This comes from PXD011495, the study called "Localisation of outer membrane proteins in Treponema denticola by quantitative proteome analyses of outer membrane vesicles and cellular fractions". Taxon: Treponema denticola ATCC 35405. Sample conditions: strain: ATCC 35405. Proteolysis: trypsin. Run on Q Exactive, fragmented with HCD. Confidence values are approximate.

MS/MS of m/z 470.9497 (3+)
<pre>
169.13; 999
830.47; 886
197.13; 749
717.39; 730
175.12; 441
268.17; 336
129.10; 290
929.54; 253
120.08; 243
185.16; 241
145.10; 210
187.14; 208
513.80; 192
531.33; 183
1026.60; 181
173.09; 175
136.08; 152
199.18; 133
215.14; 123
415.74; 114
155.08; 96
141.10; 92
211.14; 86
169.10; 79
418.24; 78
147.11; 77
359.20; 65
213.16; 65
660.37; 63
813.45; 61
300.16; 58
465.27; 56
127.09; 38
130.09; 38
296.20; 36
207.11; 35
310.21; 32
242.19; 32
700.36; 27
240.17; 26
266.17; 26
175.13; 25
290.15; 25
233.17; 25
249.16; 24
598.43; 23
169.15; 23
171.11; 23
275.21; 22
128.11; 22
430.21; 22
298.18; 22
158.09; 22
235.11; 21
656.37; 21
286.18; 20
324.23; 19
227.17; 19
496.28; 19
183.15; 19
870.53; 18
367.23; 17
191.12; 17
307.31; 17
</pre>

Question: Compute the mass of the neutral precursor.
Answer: 1409.827 Da, i.e. (m/z − 1.00728) × 3.

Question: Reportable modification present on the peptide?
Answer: No, none to report.

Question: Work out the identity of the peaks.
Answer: 175.12 (y1); 290.15 (y2); 418.24 (y3); 531.33 (y4); 266.17 (y4²⁺); 660.37 (y5); 717.39 (y6); 359.20 (y6²⁺); 830.47 (y7); 415.74 (y7²⁺); 929.54 (y8); 465.27 (y8²⁺); 1026.60 (y9); 513.80 (y9²⁺); 173.09 (b2); 286.18 (b3); 158.09 (y1-NH3); 700.36 (y6-NH3); 813.45 (y7-NH3); 155.08 (b2-H2O); 268.17 (b3-H2O); 367.23 (b4-H2O); 145.10 (a2); 169.13 (VP-CO internal); 171.11 (IG internal); 185.16 (IV-CO internal); 187.14 (TI-CO internal); 197.13 (VP internal); 213.16 (IV internal); 215.14 (TI internal); 242.19 (LK internal); 296.20 (VPV internal); 300.16 (IGE internal); 310.21 (IVP internal)

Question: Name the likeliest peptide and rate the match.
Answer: ATIVPVIGELKDR (confidence 99%)

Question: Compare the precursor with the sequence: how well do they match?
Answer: The calculated value is m/z 470.9487, and the resulting error is +2.2 ppm.